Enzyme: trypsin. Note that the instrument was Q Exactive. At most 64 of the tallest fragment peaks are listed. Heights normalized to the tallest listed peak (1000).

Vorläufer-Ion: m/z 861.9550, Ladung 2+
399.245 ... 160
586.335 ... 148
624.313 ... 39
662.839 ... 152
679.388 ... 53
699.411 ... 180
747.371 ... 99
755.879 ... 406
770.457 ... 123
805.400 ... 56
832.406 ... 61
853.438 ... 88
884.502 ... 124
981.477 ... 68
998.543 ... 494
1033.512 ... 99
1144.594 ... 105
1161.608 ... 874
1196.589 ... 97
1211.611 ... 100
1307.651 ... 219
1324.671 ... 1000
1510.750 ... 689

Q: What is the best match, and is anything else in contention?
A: LVWYYNNALGRPEK
How sure: 99%

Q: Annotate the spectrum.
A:
b3 399.245
y5 586.335
y11^2 662.839
y12-NH3^2 747.371
y12^2 755.879
y7 770.457
parent-NH3^2 853.438
y8 884.502
y9 998.543
y10 1161.608
y11-NH3 1307.651
y11 1324.671
y12 1510.750

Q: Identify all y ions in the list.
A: y5, y7, y8, y9, y10, y11 and y12.

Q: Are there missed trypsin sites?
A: No missed sites.

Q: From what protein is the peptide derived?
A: Gamma-aminobutyrate transaminase POP2, mitochondrial (POP2, Q94CE5), residues 168 to 181; the same sequence is also encoded elsewhere (other genes: 2).